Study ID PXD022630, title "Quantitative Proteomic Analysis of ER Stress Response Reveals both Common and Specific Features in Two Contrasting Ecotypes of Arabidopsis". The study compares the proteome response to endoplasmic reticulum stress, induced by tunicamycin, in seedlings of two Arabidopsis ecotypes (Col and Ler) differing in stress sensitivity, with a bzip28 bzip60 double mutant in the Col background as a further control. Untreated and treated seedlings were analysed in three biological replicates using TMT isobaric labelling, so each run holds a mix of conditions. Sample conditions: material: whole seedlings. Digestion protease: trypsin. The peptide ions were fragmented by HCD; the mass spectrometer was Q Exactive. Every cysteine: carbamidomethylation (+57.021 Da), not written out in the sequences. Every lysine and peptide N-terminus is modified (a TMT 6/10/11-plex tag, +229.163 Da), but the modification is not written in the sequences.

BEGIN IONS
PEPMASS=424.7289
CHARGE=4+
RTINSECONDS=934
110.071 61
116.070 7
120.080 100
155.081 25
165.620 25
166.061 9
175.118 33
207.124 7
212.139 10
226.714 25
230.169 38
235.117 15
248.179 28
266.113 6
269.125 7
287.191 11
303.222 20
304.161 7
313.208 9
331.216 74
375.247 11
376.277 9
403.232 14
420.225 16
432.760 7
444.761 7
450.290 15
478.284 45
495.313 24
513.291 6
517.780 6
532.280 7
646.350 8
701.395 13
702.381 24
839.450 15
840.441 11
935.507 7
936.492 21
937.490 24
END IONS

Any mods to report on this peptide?
Yes. Reportable: deamidation on Q10.

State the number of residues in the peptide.
Its length is 13 residues.

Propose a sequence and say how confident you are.
TFQGPPHGIQ[Deamidated]VER
Reliability: 98%
Also possible: none close

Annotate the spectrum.
imm H at 110.071; imm F at 120.080; int(GP) at 155.081; y1 at 175.118; int(PH-28) at 207.124; tag ion at 230.169; int(PH) at 235.117; a1 at 303.222; y2 at 304.161; b1 at 331.216; y3 at 403.232; y7(2+) at 420.225; a2 at 450.290; b2 at 478.284; b8-17(2+) at 517.780; y4 at 532.280; b4-17 at 646.350; y6 at 702.381; y7 at 839.450; b6-17 at 840.441; y8 at 936.492; y8 M+1 at 937.490

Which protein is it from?
Ribulose bisphosphate carboxylase large chain (rbcL, O03042), residues 147 to 159; the same sequence is also encoded elsewhere (other genes: 1).